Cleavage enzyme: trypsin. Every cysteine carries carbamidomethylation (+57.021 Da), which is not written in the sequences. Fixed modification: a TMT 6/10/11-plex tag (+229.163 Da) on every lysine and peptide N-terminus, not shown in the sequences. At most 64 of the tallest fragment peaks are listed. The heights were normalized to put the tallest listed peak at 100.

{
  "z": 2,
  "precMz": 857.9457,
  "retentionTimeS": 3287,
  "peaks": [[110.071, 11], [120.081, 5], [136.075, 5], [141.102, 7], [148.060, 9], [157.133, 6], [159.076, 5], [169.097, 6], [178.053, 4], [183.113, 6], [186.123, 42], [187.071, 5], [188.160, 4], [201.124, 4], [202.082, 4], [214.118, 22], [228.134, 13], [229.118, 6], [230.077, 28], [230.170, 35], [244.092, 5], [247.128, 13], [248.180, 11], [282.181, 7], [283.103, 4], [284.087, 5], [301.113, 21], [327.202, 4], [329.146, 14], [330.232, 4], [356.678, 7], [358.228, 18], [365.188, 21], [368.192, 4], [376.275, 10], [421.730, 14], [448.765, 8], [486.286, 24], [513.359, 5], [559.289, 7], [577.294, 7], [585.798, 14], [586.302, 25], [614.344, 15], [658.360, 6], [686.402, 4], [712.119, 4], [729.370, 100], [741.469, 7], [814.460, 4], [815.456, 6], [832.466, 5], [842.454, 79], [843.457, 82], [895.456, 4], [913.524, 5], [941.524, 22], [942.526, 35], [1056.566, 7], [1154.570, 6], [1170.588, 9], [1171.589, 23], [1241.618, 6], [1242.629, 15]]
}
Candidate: QQQDLVNDALNVE, probability 0.99
Mods: only the fixed ones
Theoretical neutral mass: 1713.8736 Da
Share of listed intensity explained: 51%
Bonds covered: 10 of 12
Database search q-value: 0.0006
Residues the ladder does not order: N7-D8, L10-N11
Peak assignments:
m/z 148.060: y1
m/z 229.118: y2-H2O
m/z 230.170: cleaved tag
m/z 247.128: y2
m/z 301.113: internal-NDA
m/z 327.202: internal-LVN
m/z 329.146: internal-VND
m/z 330.232: a1
m/z 358.228: b1
m/z 486.286: b2
m/z 614.344: b3
m/z 729.370: b4
m/z 814.460: a5
m/z 842.454: b5
m/z 843.457: b5 13C
m/z 913.524: a6
m/z 941.524: b6
m/z 1170.588: b8
m/z 1241.618: b9